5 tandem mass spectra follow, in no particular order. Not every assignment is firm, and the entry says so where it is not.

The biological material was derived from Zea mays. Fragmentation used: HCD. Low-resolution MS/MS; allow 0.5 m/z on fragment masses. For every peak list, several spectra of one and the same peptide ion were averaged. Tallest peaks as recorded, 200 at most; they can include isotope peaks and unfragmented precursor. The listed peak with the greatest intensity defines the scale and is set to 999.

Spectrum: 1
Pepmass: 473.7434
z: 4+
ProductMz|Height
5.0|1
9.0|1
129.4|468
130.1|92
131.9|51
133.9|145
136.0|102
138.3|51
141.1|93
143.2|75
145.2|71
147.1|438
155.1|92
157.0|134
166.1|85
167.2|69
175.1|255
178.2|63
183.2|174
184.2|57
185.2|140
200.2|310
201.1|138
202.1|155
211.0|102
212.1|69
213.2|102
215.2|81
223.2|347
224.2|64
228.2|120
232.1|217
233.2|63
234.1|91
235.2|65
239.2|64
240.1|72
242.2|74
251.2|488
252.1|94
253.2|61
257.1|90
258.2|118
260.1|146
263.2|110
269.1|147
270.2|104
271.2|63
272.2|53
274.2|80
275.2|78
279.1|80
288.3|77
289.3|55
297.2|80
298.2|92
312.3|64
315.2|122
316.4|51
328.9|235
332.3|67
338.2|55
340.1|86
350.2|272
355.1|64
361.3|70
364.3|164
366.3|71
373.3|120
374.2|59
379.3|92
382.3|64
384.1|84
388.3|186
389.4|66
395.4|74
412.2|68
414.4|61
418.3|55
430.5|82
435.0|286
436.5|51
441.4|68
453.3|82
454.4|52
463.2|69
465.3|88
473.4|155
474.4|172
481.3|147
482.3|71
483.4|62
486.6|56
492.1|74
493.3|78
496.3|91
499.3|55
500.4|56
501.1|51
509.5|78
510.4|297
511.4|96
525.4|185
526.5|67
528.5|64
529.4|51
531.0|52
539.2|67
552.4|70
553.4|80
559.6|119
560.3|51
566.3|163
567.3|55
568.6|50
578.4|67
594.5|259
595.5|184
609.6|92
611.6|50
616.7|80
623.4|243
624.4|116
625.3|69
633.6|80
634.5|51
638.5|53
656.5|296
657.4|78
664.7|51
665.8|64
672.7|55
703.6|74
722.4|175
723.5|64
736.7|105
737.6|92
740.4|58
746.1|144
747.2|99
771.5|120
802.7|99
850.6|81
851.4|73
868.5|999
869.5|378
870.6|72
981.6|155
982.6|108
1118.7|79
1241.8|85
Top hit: SSNLC(+57.02)VIHIPDMHLQK (0.99)
Bond coverage: 12 of 15
Peak labels:
- 868.5: y7
- 147.1: y1
- 869.5: y7+i
- 656.5: y5
- 435.0: y7²⁺
- 175.1: b2
- 328.9: y5²⁺
- 388.3: y3
- 525.4: y4
- 981.6: y8
- 746.1: y12²⁺
- 771.5: y6
- 258.2: y2-NH3
- 263.2: y4²⁺
- 982.6: y8+i
- 802.7: y13²⁺
- 850.6: y14-H2O²⁺ or y7-H2O
- 616.7: y10²⁺
- 1118.7: y9
- 657.4: y5+i
- 526.5: y4+i
- 389.4: y3+i

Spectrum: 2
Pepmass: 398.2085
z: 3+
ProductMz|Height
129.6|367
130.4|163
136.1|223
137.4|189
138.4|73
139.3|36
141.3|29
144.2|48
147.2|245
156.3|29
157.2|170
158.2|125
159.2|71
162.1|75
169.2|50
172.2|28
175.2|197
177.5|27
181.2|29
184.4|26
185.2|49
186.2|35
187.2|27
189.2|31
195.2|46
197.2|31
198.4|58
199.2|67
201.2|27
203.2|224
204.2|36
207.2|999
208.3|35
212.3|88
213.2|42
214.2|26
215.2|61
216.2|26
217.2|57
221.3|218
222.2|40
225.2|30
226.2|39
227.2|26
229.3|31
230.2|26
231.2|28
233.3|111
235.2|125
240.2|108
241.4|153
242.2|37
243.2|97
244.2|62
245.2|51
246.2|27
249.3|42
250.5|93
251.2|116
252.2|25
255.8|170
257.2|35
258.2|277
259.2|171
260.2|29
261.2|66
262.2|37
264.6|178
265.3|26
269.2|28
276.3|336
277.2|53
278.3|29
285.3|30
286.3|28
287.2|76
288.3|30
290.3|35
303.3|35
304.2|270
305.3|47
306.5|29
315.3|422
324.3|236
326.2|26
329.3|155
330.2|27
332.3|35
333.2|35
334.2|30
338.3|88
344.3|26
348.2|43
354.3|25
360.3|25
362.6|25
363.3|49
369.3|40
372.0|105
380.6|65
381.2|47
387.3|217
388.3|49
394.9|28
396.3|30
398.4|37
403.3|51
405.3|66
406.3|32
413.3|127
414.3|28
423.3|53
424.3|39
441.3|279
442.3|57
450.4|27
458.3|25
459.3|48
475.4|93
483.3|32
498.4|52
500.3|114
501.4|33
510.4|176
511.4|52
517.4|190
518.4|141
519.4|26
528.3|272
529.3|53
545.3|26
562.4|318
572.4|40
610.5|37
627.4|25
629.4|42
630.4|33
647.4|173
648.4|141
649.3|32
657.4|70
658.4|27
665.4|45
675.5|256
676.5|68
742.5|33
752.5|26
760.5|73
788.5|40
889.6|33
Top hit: RFHSFIEEK (0.99)
Bond coverage: 7 of 8
Peak labels:
- 276.3: y2
- 441.3: b3
- 258.2: y2-H2O
- 528.3: b4
- 304.2: b2
- 675.5: b5
- 147.2: y1
- 203.2: y3²⁺
- 221.3: b3²⁺
- 387.3: y3-H2O
- 264.6: b4²⁺
- 647.4: y5-H2O or a5
- 255.8: b4-H2O²⁺
- 329.3: b5-H2O²⁺
- 413.3: a3
- 500.3: y4-H2O or a4
- 338.3: b5²⁺
- 676.5: b5+i
- 405.3: y3
- 442.3: b3+i
- 529.3: b4+i
- 665.4: y5
- 788.5: b6
- 752.5: y6

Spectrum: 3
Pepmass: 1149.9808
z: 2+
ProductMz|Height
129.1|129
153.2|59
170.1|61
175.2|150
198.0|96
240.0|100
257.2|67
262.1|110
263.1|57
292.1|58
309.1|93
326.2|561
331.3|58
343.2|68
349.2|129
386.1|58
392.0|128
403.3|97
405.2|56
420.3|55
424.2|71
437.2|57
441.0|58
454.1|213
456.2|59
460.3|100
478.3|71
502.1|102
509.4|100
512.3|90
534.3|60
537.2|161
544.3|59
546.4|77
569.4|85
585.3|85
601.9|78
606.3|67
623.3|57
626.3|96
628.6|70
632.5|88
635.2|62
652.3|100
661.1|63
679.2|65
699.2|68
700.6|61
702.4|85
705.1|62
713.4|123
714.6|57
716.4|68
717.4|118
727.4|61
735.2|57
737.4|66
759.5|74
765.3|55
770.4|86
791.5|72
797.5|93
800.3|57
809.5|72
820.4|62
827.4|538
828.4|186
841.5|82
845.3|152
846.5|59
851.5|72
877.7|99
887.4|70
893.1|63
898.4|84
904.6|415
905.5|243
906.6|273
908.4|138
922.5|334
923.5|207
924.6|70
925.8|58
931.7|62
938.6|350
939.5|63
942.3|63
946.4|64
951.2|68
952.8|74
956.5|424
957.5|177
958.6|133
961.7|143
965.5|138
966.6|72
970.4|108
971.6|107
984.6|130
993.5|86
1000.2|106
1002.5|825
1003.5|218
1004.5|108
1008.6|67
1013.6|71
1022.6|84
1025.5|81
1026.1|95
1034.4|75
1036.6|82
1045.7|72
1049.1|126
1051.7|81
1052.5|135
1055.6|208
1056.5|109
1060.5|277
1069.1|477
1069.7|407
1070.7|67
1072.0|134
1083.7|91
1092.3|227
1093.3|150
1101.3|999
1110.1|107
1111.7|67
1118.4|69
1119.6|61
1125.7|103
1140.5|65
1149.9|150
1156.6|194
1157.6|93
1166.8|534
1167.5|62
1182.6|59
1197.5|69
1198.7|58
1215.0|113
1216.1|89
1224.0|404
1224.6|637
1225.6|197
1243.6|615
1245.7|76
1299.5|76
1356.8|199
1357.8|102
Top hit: S(+79.97)QQKM(+15.99)DELSTVEGGSNYSSR (0.99)
Bond coverage: 16 of 19
Peak labels:
- 1101.3: p-H3PO4²⁺
- 1002.5: y18²⁺
- 1243.6: y12
- 326.2: b3-H3PO4
- 827.4: y8
- 956.5: y9
- 938.6: y17²⁺
- 1055.6: y10
- 1356.8: y13
- 1156.6: y11
- 828.4: y8+i
- 957.5: y9+i
- 845.3: b7-H3PO4 or b16-H3PO4²⁺
- 175.2: y1
- 349.2: y3
- 713.4: y6
- 262.1: y2
- 1357.8: y13+i
- 626.3: y5
- 1157.6: y11+i
- 512.3: y4
- 770.4: y7
- 1245.7: b11-H3PO4
- 809.5: y8-H2O
- 424.2: b3
- 699.2: b5
- 716.4: b6-H3PO4
- 534.3: b4-H2O
- 331.3: y3-H2O
- 714.6: y6+i

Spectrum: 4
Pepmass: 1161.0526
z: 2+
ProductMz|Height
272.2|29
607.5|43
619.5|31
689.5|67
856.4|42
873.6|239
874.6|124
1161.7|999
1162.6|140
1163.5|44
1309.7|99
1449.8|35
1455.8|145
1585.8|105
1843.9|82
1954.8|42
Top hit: VLHQQMEFFSSNPSADTLNR (0.60)
Peak labels:
- 873.6: y8
- 1455.8: y13
- 874.6: y8+i
- 1843.9: y16
- 689.5: y6
- 856.4: y8-NH3
- 1954.8: y17-NH3
- 272.2: y2-NH3

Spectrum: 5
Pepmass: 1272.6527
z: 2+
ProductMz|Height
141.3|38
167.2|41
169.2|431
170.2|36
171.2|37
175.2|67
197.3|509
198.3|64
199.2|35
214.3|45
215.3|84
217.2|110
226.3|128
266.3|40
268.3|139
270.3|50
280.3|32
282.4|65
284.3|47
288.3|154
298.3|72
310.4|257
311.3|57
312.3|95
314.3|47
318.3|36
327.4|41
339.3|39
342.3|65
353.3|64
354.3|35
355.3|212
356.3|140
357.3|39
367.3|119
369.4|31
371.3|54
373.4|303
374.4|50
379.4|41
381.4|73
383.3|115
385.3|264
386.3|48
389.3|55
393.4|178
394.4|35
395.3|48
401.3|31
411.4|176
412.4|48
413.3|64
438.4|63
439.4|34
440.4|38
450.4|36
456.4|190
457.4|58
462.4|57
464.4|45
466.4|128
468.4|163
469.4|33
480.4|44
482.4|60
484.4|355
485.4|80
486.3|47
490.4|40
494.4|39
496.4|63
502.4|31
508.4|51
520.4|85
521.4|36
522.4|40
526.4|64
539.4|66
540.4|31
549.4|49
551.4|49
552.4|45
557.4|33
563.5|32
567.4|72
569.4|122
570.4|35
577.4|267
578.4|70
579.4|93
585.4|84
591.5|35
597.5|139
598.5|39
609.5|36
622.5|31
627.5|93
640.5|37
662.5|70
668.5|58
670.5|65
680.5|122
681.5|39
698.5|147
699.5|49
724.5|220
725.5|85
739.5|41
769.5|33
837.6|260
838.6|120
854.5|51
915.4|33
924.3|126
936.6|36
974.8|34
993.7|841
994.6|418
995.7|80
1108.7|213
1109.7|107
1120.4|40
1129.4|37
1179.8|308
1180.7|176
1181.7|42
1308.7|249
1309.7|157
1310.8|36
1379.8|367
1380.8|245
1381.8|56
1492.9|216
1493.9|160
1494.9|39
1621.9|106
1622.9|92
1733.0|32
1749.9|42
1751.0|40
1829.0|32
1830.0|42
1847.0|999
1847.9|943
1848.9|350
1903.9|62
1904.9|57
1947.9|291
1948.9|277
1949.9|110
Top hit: TDAPVITPQELAEADGVLFGFPTR (0.99)
Bond coverage: 21 of 23
Peak labels:
- 1847.0: y17
- 1847.9: y17+i
- 993.7: y9
- 994.6: y9+i
- 1379.8: y13
- 484.4: b5
- 1179.8: y11
- 373.4: y3
- 577.4: y5
- 385.3: b4
- 837.6: y7
- 1308.7: y12
- 1380.8: y13+i
- 724.5: y6
- 1492.9: y14
- 1108.7: y10
- 355.3: y3-H2O
- 456.4: a5
- 1180.7: y11+i
- 1493.9: y14+i
- 1309.7: y12+i
- 288.3: b3
- 698.5: b7
- 597.5: b6
- 466.4: b5-H2O
- 924.3: y17²⁺
- 680.5: b7-H2O
- 569.4: a6
- 838.6: y7+i
- 367.3: b4-H2O
- 217.2: b2
- 1109.7: y10+i
- 1621.9: y15
- 579.4: b6-H2O
- 1622.9: y15+i
- 725.5: y6+i
- 520.4: y4
- 485.4: b5+i
- 578.4: y5+i
- 175.2: y1
- 670.5: a7
- 374.4: y3+i
- 270.3: b3-H2O
- 699.5: b7+i
- 386.3: b4+i
- 1749.9: y16
- 1830.0: y17-NH3
- 1751.0: y16+i
- 598.5: b6+i
- 681.5: b7-H2O+i
- 521.4: y4+i
- 936.6: y8
- 1829.0: y17-H2O
- 1733.0: y16-NH3
- 502.4: y4-H2O